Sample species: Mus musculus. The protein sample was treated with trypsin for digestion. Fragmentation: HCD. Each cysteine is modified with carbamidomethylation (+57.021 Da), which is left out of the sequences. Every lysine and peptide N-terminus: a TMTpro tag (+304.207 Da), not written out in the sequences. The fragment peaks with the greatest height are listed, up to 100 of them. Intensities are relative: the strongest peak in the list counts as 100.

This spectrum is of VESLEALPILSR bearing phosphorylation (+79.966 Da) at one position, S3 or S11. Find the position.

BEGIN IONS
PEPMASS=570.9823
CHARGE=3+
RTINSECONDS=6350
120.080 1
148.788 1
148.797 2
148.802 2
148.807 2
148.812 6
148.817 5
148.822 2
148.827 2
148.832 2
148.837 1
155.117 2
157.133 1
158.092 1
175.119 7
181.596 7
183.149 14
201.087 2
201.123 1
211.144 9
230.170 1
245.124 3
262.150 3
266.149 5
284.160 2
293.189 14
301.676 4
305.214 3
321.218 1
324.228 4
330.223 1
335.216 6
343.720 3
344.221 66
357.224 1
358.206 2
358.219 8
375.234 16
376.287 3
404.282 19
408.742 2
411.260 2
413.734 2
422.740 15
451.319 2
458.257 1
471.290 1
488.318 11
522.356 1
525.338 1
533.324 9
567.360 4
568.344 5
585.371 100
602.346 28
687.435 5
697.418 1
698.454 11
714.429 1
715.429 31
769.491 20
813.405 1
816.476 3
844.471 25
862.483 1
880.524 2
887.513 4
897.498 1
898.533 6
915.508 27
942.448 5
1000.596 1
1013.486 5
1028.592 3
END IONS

Modification at S3 explains y3 at 375.234, y5 at 585.371 and y7 at 769.491; modification at S11 does not. The site is S3, that is, VES[+79.9663]LEALPILSR.

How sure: 99%
Explained peaks: 175.119 y1; 262.150 y2; 375.234 y3; 488.318 y4; 585.371 y5; 293.189 y5^2; 698.454 y6; 769.491 y7; 898.533 y8; 404.282 b1; 533.324 b2; 813.405 b4; 942.448 b5; 1013.486 b6; 158.092 y1-NH3; 245.124 y2-NH3; 357.224 y3-H2O; 358.206 y3-NH3; 471.290 y4-NH3; 567.360 y5-H2O; 568.344 y5-NH3; 880.524 y8-H2O; 602.346 b3-H3PO4; 715.429 b4-H3PO4; 844.471 b5-H3PO4; 915.508 b6-H3PO4; 1028.592 b7-H3PO4; 376.287 a1; 183.149 int(LP-CO); 201.087 int(EA); 201.123 int(LS); 211.144 int(LP); 324.228 int(LPI); 411.260 int(PILS); 305.214 intact tag